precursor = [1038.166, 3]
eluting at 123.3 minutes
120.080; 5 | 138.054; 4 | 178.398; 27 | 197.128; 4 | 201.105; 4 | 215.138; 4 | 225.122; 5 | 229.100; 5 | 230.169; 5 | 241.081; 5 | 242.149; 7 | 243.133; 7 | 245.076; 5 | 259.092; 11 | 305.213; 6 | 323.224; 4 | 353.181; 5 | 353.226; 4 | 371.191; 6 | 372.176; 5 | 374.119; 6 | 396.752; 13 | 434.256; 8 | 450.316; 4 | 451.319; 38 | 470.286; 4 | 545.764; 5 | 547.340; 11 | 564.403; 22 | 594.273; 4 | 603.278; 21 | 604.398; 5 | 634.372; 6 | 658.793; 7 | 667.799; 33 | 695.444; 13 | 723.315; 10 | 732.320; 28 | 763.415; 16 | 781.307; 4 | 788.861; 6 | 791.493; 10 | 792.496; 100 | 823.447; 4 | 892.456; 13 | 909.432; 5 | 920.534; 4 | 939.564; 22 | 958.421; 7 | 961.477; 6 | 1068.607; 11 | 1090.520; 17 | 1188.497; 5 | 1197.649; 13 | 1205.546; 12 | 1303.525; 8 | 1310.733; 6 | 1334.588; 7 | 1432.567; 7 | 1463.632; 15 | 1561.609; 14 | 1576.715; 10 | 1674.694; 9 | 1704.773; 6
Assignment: (+304.21)-ELSEES(+79.97)EDEELQLEEFPMLK(+304.21)
ID confidence: 99%
PTMs: a TMTpro tag on the N-terminus, phosphorylation on S6 and a TMTpro tag on K20; Explained intensity: 71%; From protein: DnaJ homolog subfamily C member 2 (DNAJC2, Q99543); Organism: Homo sapiens; Neutral mass: 3111.476 Da; Residues the ladder does not order: S6-E7
What each peak is: 451.319 = y_1; 564.403 = y_2; 695.444 = y_3; 792.496 = y_4; 396.752 = y_4^2; 939.564 = y_5; 470.286 = y_5^2; 1068.607 = y_6; 1197.649 = y_7; 1310.733 = y_8; 434.256 = b_1; 547.340 = b_2; 634.372 = b_3; 763.415 = b_4; 892.456 = b_5; 1188.497 = b_7; 1303.525 = b_8; 1432.567 = b_9; 1561.609 = b_10; 1674.694 = b_11; 961.477 = b_6-98; 1090.520 = b_7-98; 1205.546 = b_8-98; 1334.588 = b_9-98; 1463.632 = b_10-98; 1576.715 = b_11-98; 1704.773 = b_12-98; 201.105 = internal PM-28; 215.138 = internal EL-28; 225.122 = internal EL-18; 229.100 = internal PM; 241.081 = internal EE-18; 242.149 = internal LQ; 243.133 = internal EL; 245.076 = internal ED; 259.092 = internal EE; 353.181 = internal ELQ-18; 371.191 = internal ELQ; 372.176 = internal EEL; 374.119 = internal EDE; 120.080 = immonium F; 305.213 = cleaved tag

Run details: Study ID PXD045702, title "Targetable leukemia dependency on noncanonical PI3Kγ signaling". Biological source: Homo sapiens. Sample details: extract: phosphopeptide enrichment (Fe-NTA). The sample was digested using trypsin. These are HCD spectra acquired on Orbitrap Fusion Lumos.